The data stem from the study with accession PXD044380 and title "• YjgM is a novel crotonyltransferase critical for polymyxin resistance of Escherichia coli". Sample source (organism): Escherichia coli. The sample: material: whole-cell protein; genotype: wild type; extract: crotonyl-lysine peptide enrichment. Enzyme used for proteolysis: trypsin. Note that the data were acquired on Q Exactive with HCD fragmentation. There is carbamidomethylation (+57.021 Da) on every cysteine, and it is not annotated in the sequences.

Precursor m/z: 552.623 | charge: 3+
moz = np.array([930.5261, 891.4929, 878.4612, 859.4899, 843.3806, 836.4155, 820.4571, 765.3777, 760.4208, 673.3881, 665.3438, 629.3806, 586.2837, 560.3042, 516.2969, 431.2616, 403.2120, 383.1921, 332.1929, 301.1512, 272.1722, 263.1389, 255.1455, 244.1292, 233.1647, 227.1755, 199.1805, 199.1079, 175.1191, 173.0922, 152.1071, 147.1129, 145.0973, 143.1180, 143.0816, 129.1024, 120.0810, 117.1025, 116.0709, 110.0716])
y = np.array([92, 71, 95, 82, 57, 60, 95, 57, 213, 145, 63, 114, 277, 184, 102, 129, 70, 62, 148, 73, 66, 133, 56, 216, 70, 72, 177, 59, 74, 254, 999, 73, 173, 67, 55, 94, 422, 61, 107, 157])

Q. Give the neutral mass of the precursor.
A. Taking the proton mass 1.00728 off the m/z and then multiplying by 3 gives 1654.847 Da.

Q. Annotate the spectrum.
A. 147.1129 -> y(1)+ +K; 332.1929 -> y(3)+ +GQ; 431.2616 -> y(4)+ +V; 560.3042 -> y(5)+ +E; 673.3881 -> y(6)+ +I; 820.4571 -> y(7)+ +F; 891.4929 -> y(8)+ +A; 199.1079 -> b(2)+ +TP; 383.1921 -> b(4)+ +SP; 765.3777 -> b(7)+ +DAK[+68.0262]; 836.4155 -> b(8)+ +A; 129.1024 -> y(1)-H2O+; 120.0810 -> immonium F

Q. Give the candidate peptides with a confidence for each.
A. TPSPDAK[+68.0262]AFIEVGQK
Confidence in the match: fairly confident, 90%
Probable co-eluting peptide: TAAVMLLMPR/2 at m/z 551.81, with 173.0922 -> b(2)+; 175.1191 -> y(1)+; 244.1292 -> b(3)+; 272.1722 -> y(2)+; 403.2120 -> y(3)+; 516.2969 -> y(4)+; 629.3806 -> y(5)+; 760.4208 -> y(6)+; 859.4899 -> y(7)+; 930.5261 -> y(8)+